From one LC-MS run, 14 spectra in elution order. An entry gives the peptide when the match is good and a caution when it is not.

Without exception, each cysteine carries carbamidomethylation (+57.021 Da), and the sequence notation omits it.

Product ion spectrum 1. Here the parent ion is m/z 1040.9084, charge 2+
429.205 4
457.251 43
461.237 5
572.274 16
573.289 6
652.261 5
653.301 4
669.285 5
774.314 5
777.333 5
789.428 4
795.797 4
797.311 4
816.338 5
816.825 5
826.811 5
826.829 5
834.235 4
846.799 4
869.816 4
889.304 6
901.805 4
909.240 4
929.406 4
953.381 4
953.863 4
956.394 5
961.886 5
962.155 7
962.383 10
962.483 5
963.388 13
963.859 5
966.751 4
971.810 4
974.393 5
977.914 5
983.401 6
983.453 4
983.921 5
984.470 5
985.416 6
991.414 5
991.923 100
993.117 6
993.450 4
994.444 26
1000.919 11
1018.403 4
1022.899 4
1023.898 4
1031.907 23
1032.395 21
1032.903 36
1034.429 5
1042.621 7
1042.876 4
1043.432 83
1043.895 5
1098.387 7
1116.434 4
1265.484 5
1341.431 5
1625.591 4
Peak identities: 991.923 precursor-H3PO4++, 457.251 y4, 1032.903 precursor-NH3++ 13C, 1031.907 precursor-H2O++, 1032.395 precursor-NH3++, 572.274 y5, 962.383 y17++ 13C, 1098.387 y9, 1265.484 b12, 816.338 y7, 961.886 y17++, 956.394 y18-H3PO4++, 777.333 y14-H3PO4++, 669.285 y6-H2O, 983.453 b10, 953.381 y17-NH3++, 953.863 b18++
Candidate: ASPSSPGRQDS(+79.97)DEDDGPQR (0.90)
Species: Homo sapiens; Order not fixed by the main ion series: A1-S2, P3-D10, S11-D12, E13-D14, G16-Q18

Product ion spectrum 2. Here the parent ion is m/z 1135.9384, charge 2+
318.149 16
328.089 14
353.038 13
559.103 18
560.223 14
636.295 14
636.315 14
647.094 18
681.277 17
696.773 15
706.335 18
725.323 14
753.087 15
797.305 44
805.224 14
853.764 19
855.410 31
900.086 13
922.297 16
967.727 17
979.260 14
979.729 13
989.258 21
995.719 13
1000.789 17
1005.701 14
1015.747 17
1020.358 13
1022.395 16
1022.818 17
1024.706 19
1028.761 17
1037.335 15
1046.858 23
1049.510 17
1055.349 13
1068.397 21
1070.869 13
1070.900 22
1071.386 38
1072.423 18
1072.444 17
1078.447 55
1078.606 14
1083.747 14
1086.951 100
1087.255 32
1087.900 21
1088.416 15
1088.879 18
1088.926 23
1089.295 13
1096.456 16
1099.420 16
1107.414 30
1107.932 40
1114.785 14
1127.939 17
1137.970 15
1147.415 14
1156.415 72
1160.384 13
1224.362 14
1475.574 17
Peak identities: 1086.951 precursor-H3PO4++, 706.335 y8, 1475.574 y15, 681.277 b6, 1049.510 y11, 1020.358 b20++
Candidate: HLDGEEDGSS(+79.97)DQSQASGTTGGR (0.40); alternatively HLDGEEDGSSDQS(+79.97)QASGTTGGR (0.10); alternatively HLDGEEDGS(+79.97)SDQSQASGTTGGR (0.05)
Positional isomers that this scan does not fully resolve.

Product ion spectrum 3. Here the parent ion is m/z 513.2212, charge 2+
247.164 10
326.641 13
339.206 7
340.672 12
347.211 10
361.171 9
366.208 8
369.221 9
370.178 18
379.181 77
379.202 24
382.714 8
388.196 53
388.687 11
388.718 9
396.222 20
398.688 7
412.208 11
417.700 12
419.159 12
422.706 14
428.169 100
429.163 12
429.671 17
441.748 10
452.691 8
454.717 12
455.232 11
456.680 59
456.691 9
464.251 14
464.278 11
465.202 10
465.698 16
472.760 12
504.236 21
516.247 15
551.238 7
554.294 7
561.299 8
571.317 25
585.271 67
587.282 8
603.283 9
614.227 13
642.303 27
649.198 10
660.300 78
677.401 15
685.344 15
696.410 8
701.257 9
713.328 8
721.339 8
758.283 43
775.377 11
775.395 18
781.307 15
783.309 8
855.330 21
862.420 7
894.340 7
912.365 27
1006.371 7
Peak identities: 428.169 y9++, 660.300 y8-H3PO4, 379.181 y9-H3PO4++, 456.680 y10++, 758.283 y8, 855.330 y9, 516.247 y6-H3PO4, 614.227 y6, 419.159 y9-H2O++, 603.283 y7-H3PO4, 701.257 y7, 894.340 y10-H2O
Candidate: LGPGSSGGS(+79.97)AR (0.50); alternatively LGPGSS(+79.97)GGSAR (0.50)
Positional isomers that this scan does not fully resolve.
Species: Homo sapiens

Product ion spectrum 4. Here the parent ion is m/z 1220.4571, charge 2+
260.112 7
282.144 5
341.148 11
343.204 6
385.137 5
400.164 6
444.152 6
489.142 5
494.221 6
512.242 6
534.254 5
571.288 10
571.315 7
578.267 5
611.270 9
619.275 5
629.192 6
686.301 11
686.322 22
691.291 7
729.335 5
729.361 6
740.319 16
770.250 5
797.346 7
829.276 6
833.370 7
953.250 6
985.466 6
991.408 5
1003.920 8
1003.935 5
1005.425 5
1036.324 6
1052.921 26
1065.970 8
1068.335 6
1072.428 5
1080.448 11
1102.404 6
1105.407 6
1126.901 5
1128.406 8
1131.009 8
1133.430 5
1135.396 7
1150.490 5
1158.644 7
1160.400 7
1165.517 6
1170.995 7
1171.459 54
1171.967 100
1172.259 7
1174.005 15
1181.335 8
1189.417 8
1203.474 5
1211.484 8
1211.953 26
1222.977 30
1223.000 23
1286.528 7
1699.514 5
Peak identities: 1171.967 precursor-H3PO4++ 13C, 1171.459 precursor-H3PO4++, 1211.953 precursor-NH3++, 686.301 b6, 571.288 b5, 1102.404 y9, 770.250 y6-H2O
Candidate: LRGEDDYNMDENEAES(+79.97)ETDK (0.35); alternatively LRGEDDYNMDENEAESET(+79.97)DK (0.15); alternatively LRGEDDY(+79.97)NMDENEAESETDK (0.05)
Positional isomers that this scan does not fully resolve.

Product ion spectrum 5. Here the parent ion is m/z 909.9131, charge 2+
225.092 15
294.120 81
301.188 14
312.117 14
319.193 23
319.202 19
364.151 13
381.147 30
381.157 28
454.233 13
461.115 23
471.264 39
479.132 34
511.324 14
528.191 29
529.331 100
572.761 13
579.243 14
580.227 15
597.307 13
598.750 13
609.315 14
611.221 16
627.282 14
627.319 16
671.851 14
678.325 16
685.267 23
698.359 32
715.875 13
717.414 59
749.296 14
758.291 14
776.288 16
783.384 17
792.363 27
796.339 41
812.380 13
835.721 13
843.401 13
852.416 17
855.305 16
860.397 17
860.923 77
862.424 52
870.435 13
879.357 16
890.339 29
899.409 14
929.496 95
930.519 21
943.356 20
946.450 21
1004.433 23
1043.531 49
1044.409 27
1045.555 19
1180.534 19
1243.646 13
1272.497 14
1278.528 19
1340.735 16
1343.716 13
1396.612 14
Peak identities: 529.331 y5, 929.496 y9, 294.120 b3-H2O, 860.923 precursor-H3PO4++, 717.414 y7, 1043.531 y10, 479.132 b4, 381.147 b4-H3PO4, 890.339 b8, 792.363 b8-H3PO4, 1004.433 b10-H3PO4, 685.267 b13-H2O++, 461.115 b4-H2O, 319.202 y3, 776.288 b7, 678.325 b7-H3PO4, 511.324 y5-H2O, 758.291 b7-H2O, 301.188 y3-H2O, 1272.497 b12-H2O, 1243.646 y12
Candidate: SHSS(+79.97)PSLNPDTSPITAK (0.35); alternatively SHS(+79.97)SPSLNPDTSPITAK (0.30); alternatively S(+79.97)HSSPSLNPDTSPITAK (0.25)
Positional isomers that this scan does not fully resolve.
Species: Homo sapiens

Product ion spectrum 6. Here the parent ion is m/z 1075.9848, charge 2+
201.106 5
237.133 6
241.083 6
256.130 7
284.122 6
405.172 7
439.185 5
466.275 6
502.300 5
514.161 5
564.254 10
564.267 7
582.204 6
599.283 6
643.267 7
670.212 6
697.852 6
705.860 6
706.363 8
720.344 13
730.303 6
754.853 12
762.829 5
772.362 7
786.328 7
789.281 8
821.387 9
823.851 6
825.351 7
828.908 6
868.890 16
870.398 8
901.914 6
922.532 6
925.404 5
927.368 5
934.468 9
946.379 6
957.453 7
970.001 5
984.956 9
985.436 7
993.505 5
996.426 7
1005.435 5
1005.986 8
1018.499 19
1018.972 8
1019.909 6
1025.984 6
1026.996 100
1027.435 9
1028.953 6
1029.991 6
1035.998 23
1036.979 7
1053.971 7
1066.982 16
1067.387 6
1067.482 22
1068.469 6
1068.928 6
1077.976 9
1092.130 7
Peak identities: 1026.996 precursor-H3PO4++, 1067.482 precursor-NH3++, 868.890 y15++, 1066.982 precursor-H2O++, 720.344 y6, 754.853 y13++, 564.254 y4, 934.468 y8, 821.387 y7, 706.363 y13-H3PO4++ 13C, 643.267 b6, 705.860 y13-H3PO4++
Candidate: SPTEPMPPRGS(+79.97)LTGVQTCR (0.85)
Species: Homo sapiens; Order not fixed by the main ion series: S1-E4, P5-M6, P7-S11, G14-V15, Q16-R19

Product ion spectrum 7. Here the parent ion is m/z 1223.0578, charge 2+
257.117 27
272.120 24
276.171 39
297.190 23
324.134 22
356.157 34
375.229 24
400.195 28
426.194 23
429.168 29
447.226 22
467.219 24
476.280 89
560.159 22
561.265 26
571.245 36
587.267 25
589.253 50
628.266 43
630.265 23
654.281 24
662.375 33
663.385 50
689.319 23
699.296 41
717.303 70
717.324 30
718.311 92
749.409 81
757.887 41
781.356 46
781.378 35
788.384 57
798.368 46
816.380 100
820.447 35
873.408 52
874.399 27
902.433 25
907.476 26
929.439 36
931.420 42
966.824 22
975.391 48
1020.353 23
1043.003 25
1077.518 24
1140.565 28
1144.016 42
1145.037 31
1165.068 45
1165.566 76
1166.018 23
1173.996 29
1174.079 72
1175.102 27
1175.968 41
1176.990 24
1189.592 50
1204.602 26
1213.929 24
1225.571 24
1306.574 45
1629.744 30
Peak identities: 816.380 b10, 476.280 y4, 749.409 y7, 1174.079 precursor-H3PO4++, 788.384 a10, 873.408 b11, 589.253 b8, 798.368 b10-H2O, 1144.016 y25++, 699.296 b9-H2O, 276.171 y2, 571.245 b8-H2O, 820.447 y8, 356.157 b5-H2O, 662.375 y6, 1629.744 y17, 717.324 b9, 1140.565 b14, 907.476 y9, 375.229 y3, 689.319 a9
Candidate: ASASGSGAQVGGPISS(+79.97)GSSASSVTVTR (0.60); alternatively ASASGSGAQVGGPIS(+79.97)SGSSASSVTVTR (0.25); alternatively ASASGSGAQVGGPISSGS(+79.97)SASSVTVTR (0.15)
Positional isomers that this scan does not fully resolve.
Species: Homo sapiens

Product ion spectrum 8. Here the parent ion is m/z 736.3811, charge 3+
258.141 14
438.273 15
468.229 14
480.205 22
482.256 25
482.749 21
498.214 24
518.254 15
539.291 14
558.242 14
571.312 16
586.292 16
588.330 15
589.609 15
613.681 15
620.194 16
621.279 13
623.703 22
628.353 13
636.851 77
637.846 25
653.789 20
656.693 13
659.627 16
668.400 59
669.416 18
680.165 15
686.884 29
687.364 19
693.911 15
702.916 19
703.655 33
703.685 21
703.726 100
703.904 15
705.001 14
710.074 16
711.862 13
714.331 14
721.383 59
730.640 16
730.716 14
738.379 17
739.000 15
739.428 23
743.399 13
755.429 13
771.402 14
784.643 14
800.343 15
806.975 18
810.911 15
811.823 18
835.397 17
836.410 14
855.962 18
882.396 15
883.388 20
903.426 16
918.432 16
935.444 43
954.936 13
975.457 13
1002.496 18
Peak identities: 703.726 precursor-H3PO4+++, 636.851 y11++, 668.400 y6, 721.383 b13-H3PO4++, 935.444 b8, 686.884 b12++, 482.256 y8++, 498.214 b4, 480.205 b4-H2O, 835.397 y7, 918.432 b8-NH3, 588.330 y10++, 693.911 y13-H3PO4++, 258.141 EK internal, 730.716 precursor-NH3+++, 468.229 b8++, 628.353 y11-NH3++
Candidate: (-17.03)-QEEKPKPDPVLKS(+79.97)PSPVLR (0.90)
Species: Homo sapiens; Order not fixed by the main ion series: Q1-K4, P5-D8, V10-L11, P14-R19

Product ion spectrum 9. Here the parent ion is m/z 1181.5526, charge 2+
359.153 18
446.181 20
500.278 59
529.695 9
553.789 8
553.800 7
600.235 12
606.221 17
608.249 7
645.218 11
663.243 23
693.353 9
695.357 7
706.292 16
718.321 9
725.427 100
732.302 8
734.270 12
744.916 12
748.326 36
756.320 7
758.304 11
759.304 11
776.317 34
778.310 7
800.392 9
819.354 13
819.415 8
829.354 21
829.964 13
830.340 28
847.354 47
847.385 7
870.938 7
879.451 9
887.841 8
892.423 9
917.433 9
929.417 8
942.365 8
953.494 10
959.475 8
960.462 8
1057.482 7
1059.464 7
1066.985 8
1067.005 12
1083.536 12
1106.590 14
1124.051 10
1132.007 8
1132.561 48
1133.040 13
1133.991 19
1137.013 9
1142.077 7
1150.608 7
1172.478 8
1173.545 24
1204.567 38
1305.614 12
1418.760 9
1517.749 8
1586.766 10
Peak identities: 725.427 y6, 500.278 y4, 1132.561 precursor-H3PO4++, 847.354 b8, 1204.567 y10, 748.326 a7, 776.317 b7, 830.340 b8-NH3, 663.243 b6, 829.354 b8-H2O, 446.181 b4, 359.153 b3, 606.221 b5, 1106.590 y10-H3PO4, 829.964 y16-H3PO4++, 1067.005 y19++, 744.916 y14-H3PO4++, 1305.614 y11, 645.218 b6-H2O, 759.304 b7-NH3, 758.304 b7-H2O, 953.494 y18-H3PO4++, 1586.766 y14, 892.423 y7, 1057.482 b10, 553.800 y10-H3PO4++
Candidate: TQESCGIAPLTPSQS(+79.97)PKPEVR (0.98)
Species: Homo sapiens; Order not fixed by the main ion series: T1-Q2, P9-L10, P12-Q14, P16-K17, P18-R21

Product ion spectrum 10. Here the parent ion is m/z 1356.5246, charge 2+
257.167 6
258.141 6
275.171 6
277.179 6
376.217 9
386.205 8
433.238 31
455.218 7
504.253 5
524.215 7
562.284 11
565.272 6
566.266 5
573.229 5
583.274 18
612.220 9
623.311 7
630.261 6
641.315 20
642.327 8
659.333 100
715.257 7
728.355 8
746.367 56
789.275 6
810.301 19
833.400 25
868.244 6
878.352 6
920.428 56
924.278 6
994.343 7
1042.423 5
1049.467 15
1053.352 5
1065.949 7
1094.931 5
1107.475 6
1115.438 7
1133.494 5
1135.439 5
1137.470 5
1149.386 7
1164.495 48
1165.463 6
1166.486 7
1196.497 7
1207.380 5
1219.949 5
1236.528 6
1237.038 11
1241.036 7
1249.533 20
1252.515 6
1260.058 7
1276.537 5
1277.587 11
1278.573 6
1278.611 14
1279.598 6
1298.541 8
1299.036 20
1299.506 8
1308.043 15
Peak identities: 659.333 y6, 746.367 y7, 920.428 y9, 1164.495 y11, 433.238 y4, 833.400 y8, 641.315 y6-H2O, 810.301 b7, 583.274 b6-H3PO4, 1049.467 y10, 562.284 y5, 1277.587 y12, 376.217 y3, 386.205 b4, 728.355 y7-H2O, 455.218 b5-H3PO4, 994.343 b9-H3PO4, 258.141 y2-NH3, 275.171 y2, 1165.463 y21-H3PO4++
Candidate: GLNTS(+79.97)QES(+79.97)DDDILDESSSPEGTQK (0.95)
Species: Homo sapiens; Order not fixed by the main ion series: G1-T4, S5-E7, S8-I12, Q23-K24

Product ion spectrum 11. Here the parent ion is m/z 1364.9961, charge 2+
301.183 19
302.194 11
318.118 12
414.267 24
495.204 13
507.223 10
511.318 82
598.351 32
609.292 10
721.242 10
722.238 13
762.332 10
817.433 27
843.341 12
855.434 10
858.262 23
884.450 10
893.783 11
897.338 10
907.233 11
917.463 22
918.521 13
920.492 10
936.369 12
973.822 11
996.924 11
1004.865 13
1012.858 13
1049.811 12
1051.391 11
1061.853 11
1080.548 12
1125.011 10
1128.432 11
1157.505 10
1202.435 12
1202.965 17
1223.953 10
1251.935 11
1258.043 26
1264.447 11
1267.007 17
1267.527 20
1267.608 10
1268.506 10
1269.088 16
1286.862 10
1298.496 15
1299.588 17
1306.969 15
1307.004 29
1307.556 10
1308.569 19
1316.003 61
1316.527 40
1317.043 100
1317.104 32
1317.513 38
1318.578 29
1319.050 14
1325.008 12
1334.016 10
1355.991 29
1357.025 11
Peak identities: 511.318 y5, 1316.003 precursor-H3PO4++, 598.351 y6, 1355.991 precursor-H2O++, 414.267 y4, 858.262 b7, 917.463 y9, 301.183 y3, 936.369 y16++, 973.822 b16-H3PO4++, 897.338 b8-H3PO4, 1307.556 y12-NH3
Candidate: LDS(+79.97)SEMDHS(+79.97)ENEDYTMSSPLPGK (0.30); alternatively LDSS(+79.97)EMDHS(+79.97)ENEDYTMSSPLPGK (0.30); alternatively LDSS(+79.97)EMDHSENEDY(+79.97)TMSSPLPGK (0.10); alternatively LDS(+79.97)SEMDHSENEDY(+79.97)TMSSPLPGK (0.10)
Positional isomers that this scan does not fully resolve.
Species: Homo sapiens

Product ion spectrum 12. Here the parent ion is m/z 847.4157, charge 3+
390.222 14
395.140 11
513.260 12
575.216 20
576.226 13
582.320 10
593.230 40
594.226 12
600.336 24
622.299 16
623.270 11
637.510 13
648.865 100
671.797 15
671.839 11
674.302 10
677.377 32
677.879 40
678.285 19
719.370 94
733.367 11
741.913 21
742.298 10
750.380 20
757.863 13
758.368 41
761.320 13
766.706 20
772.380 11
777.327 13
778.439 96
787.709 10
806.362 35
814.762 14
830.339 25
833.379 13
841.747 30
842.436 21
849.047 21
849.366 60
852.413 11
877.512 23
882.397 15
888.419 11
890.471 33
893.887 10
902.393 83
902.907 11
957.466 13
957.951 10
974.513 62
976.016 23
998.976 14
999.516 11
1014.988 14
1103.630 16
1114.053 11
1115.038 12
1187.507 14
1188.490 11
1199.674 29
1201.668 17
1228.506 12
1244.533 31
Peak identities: 648.865 y13++, 778.439 y8, 974.513 y20++, 593.230 b5, 677.879 y14++ 13C, 890.471 y18++, 677.377 y14++, 1244.533 b12, 841.747 precursor-NH3+++, 1199.674 y12, 830.339 b8-H2O, 600.336 y12++, 877.512 y9, 575.216 b5-H2O, 750.380 b8-H3PO4, 814.762 precursor-H3PO4+++, 1187.507 b11, 761.320 b7, 582.320 y6
Candidate: NLS(+79.97)PTPASPNQGPPPQVPVSPGPPK (0.85); alternatively NLSPT(+79.97)PASPNQGPPPQVPVSPGPPK (0.05)
Positional isomers that this scan does not fully resolve.
Species: Homo sapiens; Order not fixed by the main ion series: N1-T5, P6-A7, S8-Q11, P14-Q16, P18-V19, S20-K25

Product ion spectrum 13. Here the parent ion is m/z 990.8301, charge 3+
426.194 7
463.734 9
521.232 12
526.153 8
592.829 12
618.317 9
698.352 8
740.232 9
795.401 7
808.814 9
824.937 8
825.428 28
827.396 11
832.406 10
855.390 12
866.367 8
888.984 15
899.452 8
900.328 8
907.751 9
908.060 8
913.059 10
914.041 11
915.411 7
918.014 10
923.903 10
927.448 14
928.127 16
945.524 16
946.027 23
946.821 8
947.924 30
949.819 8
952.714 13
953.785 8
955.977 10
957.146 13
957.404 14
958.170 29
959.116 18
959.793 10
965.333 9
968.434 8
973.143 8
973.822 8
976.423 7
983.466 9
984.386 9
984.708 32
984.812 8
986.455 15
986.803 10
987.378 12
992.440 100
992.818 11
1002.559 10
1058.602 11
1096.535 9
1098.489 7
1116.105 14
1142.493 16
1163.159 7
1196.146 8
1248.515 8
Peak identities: 958.170 precursor-H3PO4+++, 946.027 y17++ 13C, 945.524 y17++, 888.984 y16++, 1116.105 y20++, 1058.602 y19++, 955.977 b17++, 832.406 y7, 1096.535 b10-H3PO4, 618.317 y5, 740.232 b6, 983.466 b9-H3PO4, 984.812 precursor-H2O+++, 698.352 y12++, 824.937 y15++, 426.194 b4-H3PO4
Candidate: S(+79.97)QVETDDLILKPGVVHVIDVDRGEEK (0.85)
Species: Homo sapiens; Order not fixed by the main ion series: S1-D6, P12-V14, V15-V17, I18-D19, V20-D21, R22-K26

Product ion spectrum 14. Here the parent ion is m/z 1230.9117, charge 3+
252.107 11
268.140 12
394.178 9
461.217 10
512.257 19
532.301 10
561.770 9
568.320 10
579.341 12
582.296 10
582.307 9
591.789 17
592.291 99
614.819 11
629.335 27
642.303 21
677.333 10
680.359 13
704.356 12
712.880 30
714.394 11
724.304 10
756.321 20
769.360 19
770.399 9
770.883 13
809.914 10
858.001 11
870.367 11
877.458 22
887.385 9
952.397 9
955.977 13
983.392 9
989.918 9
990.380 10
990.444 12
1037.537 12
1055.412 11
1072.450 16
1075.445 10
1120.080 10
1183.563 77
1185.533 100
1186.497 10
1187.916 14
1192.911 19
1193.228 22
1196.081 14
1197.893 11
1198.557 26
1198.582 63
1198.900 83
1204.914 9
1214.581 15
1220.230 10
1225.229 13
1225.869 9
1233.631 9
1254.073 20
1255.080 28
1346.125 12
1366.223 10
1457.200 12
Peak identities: 1185.533 b10, 1255.080 b22++, 629.335 y6, 756.321 b6, 512.257 b4, 591.789 y12++, 1072.450 b9, 1196.081 y23-H2O++, 1225.229 precursor-NH3+++, 252.107 b2, 870.367 b7, 1055.412 b9-NH3, 983.392 b8-H2O
Candidate: HNLFEDNMALPS(+79.97)ESVSSLTDLKPPTGSNQASPAR (0.20); alternatively HNLFEDNMALPSES(+79.97)VSSLTDLKPPTGSNQASPAR (0.15); alternatively HNLFEDNMALPSESVS(+79.97)SLTDLKPPTGSNQASPAR (0.10); alternatively HNLFEDNMALPSESVSS(+79.97)LTDLKPPTGSNQASPAR (0.10)
Positional isomers that this scan does not fully resolve.

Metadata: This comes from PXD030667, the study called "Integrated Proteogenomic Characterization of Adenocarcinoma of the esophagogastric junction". The sample under study is from Homo sapiens. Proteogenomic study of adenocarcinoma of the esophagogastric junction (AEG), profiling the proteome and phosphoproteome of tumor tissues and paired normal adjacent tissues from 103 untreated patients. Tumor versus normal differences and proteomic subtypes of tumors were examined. Proteolytic enzyme: trypsin. Instrument = autoflex.